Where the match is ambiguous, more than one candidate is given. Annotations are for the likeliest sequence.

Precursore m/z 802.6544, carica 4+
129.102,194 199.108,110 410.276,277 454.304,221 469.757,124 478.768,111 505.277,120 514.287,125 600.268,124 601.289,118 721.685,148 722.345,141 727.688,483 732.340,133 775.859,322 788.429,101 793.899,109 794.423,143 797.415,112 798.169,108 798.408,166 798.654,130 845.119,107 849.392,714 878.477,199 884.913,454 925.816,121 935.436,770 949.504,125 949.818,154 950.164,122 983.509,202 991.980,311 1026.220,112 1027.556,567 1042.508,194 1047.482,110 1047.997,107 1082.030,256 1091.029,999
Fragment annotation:
454.304 → y4
601.289 → y10++
732.340 → y12++ +FD
775.859 → y13++ +S
849.392 → y14++ +F
884.913 → y15++ +A
935.436 → y16++ +T
991.980 → y17++ +L
1042.508 → y18++ +T
1091.029 → y19++ +P
727.688 → y19+++
410.276 → b4
478.768 → b9++
1027.556 → b10 +A
514.287 → b10++
129.102 → y1-H2O
1082.030 → y19-H2O++
469.757 → b9-H2O++
505.277 → b10-H2O++
798.408 → precursor-NH3++++
199.108 → int. PT
798.654 → precursor-NH3++++ isotope
ID: KPALPFSQSAPTLTAFSFDC[+57.0215]AREAC[+57.0215]PPLK
Chance of being right: 90%
Formula: C144H223N37O42S2 | Precursor mass error: -0.2 ppm | Precursor neutral mass: 3206.588 Da

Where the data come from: The sample: run type: standard. Fragmentation was carried out by HCD. These are synthetic peptides, not a digest.